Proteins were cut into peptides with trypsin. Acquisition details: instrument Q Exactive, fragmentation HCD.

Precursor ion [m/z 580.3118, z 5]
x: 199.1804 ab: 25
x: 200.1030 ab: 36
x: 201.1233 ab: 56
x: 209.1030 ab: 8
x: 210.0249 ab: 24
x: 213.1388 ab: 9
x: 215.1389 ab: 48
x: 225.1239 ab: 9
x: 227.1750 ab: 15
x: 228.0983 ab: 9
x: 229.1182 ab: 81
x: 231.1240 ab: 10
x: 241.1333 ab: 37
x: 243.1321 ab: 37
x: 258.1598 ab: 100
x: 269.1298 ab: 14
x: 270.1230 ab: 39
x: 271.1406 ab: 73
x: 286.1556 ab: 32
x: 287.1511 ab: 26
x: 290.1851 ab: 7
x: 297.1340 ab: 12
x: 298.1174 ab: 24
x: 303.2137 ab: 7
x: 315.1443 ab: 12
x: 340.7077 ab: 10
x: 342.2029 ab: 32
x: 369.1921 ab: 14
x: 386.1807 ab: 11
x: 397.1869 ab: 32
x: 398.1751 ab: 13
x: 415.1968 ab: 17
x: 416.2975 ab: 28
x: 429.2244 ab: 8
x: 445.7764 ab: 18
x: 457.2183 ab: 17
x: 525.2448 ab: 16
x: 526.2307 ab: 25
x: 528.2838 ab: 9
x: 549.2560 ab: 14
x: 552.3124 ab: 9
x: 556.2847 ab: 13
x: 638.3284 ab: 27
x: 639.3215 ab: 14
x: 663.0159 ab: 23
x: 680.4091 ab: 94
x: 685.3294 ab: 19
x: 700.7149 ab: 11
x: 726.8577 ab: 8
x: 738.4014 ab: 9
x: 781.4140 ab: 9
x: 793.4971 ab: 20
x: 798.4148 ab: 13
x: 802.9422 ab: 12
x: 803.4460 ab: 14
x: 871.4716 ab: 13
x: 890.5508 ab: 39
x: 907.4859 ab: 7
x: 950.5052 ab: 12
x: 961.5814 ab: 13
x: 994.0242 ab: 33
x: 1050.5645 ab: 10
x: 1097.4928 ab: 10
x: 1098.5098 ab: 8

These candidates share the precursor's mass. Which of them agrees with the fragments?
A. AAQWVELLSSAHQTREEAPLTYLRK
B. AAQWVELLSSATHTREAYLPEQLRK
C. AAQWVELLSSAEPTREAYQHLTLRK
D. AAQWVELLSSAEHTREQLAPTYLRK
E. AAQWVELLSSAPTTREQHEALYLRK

Pick A, AAQWVELLSSAHQTREEAPLTYLRK.

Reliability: confident, 99%
Peaks accounted for: [(271.1406, "b3"), (290.1851, "y4(2+)"), (303.2137, "y2"), (340.7077, "y5(2+)"), (342.2029, "internal VEL"), (386.1807, "internal AQW"), (397.1869, "internal WVE-H2O"), (415.1968, "internal WVE"), (416.2975, "y3"), (429.2244, "a4"), (445.7764, "y7(2+)"), (457.2183, "b4"), (528.2838, "internal WVEL"), (556.2847, "b5"), (638.3284, "b12-H2O(2+)"), (663.0159, "y17(3+)"), (680.4091, "y5"), (685.3294, "b6"), (700.7149, "y18(3+)"), (738.4014, "y19(3+)"), (781.4140, "y20(3+)"), (793.4971, "y6"), (798.4148, "b7"), (802.9422, "y13(2+)"), (803.4460, "y13(2+) 13C"), (871.4716, "y14(2+)"), (890.5508, "y7"), (950.5052, "y16(2+)"), (961.5814, "y8"), (994.0242, "y17(2+)"), (1050.5645, "y18(2+)")]